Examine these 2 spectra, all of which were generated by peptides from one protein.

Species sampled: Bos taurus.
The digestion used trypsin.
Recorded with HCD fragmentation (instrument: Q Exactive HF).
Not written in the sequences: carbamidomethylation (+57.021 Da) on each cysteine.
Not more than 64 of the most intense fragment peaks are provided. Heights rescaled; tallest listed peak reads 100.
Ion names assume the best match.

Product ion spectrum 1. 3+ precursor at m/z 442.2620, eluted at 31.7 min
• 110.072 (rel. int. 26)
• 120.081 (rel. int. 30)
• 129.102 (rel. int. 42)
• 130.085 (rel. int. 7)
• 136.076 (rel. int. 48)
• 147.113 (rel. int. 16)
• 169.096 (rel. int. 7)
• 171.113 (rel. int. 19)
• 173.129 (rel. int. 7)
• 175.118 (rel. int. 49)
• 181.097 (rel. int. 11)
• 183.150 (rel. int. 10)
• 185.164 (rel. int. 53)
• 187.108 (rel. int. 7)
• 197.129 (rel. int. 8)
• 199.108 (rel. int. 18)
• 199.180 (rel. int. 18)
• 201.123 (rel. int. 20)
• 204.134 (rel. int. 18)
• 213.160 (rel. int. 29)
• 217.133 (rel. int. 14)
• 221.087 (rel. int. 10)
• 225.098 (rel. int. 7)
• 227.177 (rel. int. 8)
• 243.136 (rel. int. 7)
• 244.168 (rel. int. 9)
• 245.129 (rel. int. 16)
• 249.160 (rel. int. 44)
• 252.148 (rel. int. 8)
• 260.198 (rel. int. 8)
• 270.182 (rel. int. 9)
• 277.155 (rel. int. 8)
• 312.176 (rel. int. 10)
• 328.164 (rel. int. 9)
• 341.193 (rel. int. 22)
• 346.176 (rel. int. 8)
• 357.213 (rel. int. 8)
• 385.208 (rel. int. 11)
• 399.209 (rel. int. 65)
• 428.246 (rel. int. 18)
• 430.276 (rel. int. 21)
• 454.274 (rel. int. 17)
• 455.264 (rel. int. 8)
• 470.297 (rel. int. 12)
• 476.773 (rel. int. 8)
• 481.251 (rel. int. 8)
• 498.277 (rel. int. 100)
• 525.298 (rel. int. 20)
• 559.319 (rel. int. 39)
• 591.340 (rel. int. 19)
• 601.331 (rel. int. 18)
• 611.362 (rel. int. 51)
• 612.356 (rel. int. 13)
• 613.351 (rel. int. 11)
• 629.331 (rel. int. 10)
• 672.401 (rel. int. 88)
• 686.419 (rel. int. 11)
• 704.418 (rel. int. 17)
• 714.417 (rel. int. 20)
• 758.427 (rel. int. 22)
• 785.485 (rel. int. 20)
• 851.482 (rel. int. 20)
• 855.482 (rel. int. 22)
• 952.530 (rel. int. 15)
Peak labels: 175.118 [y1 +R], 312.176 [y2 +H], 399.209 [y3 +S], 498.277 [y4 +V], 611.362 [y5 +I], 758.427 [y6 +F], 855.482 [y7 +P], 428.246 [y7^2+], 357.213 [b3 +LKD], 470.297 [b4 +L], 714.417 [b6 +PF], 481.251 [y4-NH3], 686.419 [a6], 110.072 [immonium H], 120.081 [immonium F]
Match: LKDLPFIVSHR
ID confidence: 0.99
Probably mixed in: IYPTFLHLHGK (3+), giving 147.113 [y1], 204.134 [y2], 277.155 [b2], 341.193 [y3], 454.274 [y4], 704.418 [y6], 851.482 [y7], 952.530 [y8]

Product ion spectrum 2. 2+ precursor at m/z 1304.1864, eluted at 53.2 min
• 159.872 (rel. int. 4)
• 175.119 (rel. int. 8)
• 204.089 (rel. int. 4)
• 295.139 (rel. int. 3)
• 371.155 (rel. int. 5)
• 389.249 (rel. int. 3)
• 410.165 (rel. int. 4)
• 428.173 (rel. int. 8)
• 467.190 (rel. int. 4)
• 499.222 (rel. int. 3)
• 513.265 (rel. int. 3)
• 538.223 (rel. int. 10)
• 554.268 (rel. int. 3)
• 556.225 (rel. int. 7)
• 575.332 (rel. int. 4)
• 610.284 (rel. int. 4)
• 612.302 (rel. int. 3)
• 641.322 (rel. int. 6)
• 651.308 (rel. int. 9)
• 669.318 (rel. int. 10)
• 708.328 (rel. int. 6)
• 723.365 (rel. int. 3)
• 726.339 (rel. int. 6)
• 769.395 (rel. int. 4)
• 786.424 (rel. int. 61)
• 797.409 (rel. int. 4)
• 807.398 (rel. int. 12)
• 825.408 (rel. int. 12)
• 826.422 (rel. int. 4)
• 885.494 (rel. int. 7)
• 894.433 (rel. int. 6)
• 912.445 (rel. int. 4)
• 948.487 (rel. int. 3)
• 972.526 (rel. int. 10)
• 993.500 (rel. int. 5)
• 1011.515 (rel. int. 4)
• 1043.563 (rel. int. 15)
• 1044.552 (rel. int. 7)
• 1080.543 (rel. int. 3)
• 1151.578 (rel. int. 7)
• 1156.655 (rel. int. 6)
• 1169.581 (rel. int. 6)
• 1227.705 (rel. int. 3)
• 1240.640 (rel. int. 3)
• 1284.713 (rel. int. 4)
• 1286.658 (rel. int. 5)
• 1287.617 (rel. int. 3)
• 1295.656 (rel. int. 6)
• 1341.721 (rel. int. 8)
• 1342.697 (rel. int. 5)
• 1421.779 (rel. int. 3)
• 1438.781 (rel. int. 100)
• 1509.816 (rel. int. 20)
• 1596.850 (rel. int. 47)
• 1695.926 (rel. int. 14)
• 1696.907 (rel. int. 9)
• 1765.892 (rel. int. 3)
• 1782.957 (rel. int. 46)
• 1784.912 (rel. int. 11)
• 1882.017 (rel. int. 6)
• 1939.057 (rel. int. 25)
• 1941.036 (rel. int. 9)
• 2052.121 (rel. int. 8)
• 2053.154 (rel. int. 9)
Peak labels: 175.119 [y1 +R], 389.249 [y3 +TL], 575.332 [y4 +W], 786.424 [y6 +PN], 885.494 [y7 +V], 972.526 [y8 +S], 1043.563 [y9 +A], 1156.655 [y10 +I], 1227.705 [y11 +A], 1284.713 [y12 +G], 1341.721 [y13 +G], 1438.781 [y14 +P], 1509.816 [y15 +A], 1596.850 [y16 +S], 1695.926 [y17 +V], 1782.957 [y18 +S], 1882.017 [y19 +V], 1939.057 [y20 +G], 2052.121 [y21 +L], 428.173 [b5], 556.225 [b7 +GA], 669.318 [b8 +L], 726.339 [b9 +G], 825.408 [b10 +V], 912.445 [b11 +S], 1011.515 [b12 +V], 1169.581 [b14 +SA], 769.395 [y6-NH3], 1421.779 [y14-NH3], 1765.892 [y18-NH3], 295.139 [b4-H2O], 410.165 [b5-H2O], 467.190 [b6-H2O], 538.223 [b7-H2O], 651.308 [b8-H2O], 708.328 [b9-H2O], 807.398 [b10-H2O], 894.433 [b11-H2O], 993.500 [b12-H2O], 1080.543 [b13-H2O], 1151.578 [b14-H2O], 641.322 [a8], 1295.656 [p-NH3^2+], 371.155 [internal PSAD]
Match: GPSADGALGVSVSAPGGAIASVPNWTLR
ID confidence: 0.99

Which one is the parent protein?
Tripeptidyl-peptidase 2 (TPP2, A5PK39).

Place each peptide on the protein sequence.
GPSADGALGVSVSAPGGAIASVPNWTLR (413-440), LKDLPFIVSHR (903-913).

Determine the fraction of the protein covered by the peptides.
A total of 39 of 1249 residues (3%).